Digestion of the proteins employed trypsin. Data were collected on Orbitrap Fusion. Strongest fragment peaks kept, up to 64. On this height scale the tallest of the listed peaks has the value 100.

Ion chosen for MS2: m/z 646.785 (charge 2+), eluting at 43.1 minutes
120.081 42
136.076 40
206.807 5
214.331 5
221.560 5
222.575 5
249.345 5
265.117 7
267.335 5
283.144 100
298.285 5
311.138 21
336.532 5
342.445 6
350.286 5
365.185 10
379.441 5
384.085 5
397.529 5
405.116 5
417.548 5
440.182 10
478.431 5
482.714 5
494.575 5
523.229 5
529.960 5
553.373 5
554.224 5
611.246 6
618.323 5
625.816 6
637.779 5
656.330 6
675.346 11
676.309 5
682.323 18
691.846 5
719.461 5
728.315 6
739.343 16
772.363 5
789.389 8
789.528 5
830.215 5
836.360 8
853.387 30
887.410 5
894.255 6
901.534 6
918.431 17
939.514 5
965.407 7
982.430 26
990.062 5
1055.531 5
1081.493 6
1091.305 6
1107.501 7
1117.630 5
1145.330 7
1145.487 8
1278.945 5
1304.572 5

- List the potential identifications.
  FYENGPGYM(+15.99)AK - firm

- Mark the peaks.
  - 283.144: a2+
- 120.081: imm(F)
- 136.076: imm(Y)
- 853.387: y8+
- 982.430: y9+
- 311.138: b2+
- 682.323: y6+
- 918.431: y9-CH4SO+
- 739.343: y7+
- 675.346: y7-CH4SO+
- 440.182: b3+
- 365.185: y3+
- 789.389: y8-CH4SO+
- 836.360: y8-NH3+
- 1145.487: y10+
- 965.407: y9-NH3+
- 1081.493: y10-CH4SO+
- 611.246: b5+
- 554.224: b4+
- 618.323: y6-CH4SO+
- 637.779: prec-H2O++
- 482.714: y9-H2O++